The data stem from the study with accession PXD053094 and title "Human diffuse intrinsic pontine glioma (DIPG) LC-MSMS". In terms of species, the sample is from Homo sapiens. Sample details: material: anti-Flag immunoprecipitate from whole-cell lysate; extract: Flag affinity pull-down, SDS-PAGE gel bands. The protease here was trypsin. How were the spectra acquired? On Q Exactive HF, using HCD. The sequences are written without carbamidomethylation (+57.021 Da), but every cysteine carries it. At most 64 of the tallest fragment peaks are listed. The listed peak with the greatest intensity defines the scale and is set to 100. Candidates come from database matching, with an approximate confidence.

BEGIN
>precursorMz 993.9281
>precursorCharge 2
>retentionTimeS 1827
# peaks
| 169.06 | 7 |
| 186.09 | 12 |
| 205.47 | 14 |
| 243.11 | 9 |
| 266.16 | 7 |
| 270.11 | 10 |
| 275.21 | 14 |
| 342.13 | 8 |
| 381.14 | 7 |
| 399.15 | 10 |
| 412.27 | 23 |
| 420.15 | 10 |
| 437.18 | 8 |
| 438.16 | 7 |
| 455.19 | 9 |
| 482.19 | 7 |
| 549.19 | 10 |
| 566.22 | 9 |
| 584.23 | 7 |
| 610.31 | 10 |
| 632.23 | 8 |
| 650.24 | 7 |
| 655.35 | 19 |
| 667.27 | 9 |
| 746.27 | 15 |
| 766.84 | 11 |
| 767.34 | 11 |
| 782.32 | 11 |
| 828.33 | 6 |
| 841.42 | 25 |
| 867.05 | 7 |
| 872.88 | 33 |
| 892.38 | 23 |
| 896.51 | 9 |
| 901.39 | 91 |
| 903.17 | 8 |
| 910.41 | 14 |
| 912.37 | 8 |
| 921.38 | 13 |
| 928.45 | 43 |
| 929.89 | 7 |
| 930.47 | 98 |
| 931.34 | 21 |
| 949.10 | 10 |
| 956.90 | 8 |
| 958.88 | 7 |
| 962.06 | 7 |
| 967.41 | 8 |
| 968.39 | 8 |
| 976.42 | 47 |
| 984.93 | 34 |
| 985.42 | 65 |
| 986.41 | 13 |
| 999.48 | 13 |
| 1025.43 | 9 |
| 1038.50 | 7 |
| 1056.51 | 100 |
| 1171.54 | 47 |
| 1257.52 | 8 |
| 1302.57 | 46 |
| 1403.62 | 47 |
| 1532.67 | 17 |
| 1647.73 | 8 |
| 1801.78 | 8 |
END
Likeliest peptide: GQGPDETMDGASGENEHKK (0.99)
Precursor mass error: +1.6 ppm | Matched intensity: 68% | Bonds covered: 13 of 18 | Taxon: Homo sapiens | Residues whose order the peaks leave open: G1-Q2, P4-D5, G13-E14, N15-E16
Labelled peaks: 1056.51 [y10], 901.39 [y17(2+)], 985.42 [precursor-NH3(2+)], 1403.62 [y13], 1171.54 [y11], 1302.57 [y12], 928.45 [y8], 984.93 [precursor-H2O(2+)], 872.88 [y16(2+)], 841.42 [y7], 892.38 [y17-H2O(2+)], 412.27 [y3], 931.34 [b9], 655.35 [y5], 1532.67 [y14], 275.21 [y2], 999.48 [y9], 186.09 [b2], 767.34 [y14(2+)+i], 766.84 [y14(2+)], 399.15 [GPDE internal], 270.11 [GPD internal], 455.19 [b5], 566.22 [b6-H2O], 243.11 [b3], 667.27 [b7-H2O], 1801.78 [y17], 956.90 [y18-NH3(2+)], 912.37 [b18-NH3(2+)], 437.18 [b5-H2O], 342.13 [PDE internal], 1038.50 [y10-H2O], 584.23 [b6], 266.16 [HK internal], 169.06 [b2-NH3], 438.16 [b5-NH3]